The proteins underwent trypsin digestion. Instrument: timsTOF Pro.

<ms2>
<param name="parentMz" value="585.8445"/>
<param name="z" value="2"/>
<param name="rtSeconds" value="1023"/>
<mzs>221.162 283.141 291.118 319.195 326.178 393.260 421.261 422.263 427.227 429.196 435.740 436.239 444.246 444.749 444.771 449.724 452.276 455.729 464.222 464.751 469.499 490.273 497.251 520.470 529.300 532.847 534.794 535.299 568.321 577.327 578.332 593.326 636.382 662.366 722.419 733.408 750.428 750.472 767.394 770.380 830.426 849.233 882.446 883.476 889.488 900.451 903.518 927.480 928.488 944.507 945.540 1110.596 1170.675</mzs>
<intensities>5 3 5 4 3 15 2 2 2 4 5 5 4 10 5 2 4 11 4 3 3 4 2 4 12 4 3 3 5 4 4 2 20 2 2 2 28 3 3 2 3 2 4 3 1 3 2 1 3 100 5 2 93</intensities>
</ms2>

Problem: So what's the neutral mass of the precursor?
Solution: From (m/z − 1.00728) × 2 we get 1169.674 Da.

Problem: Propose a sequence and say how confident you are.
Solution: LIGHNGKYIR (99%)

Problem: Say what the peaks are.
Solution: y5 at 636.382 | y6 at 750.428 | y7++ at 444.246 | y8 at 944.507 | y9++ at 529.300 | b4 at 421.261 | b5 at 535.299 | b8 at 883.476 | y8-NH3 at 927.480 | b9-NH3++ at 490.273 | a4 at 393.260 | precursor-NH3++ at 577.327 | precursor at 1170.675

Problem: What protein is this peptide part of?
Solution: Large ribosomal subunit protein bL35 (rpmI, B8H309), residues 33 to 42.

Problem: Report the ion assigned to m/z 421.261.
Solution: Assignment for m/z 421.261: b4, i.e. the first 4 residues (LIGH), charge 1+.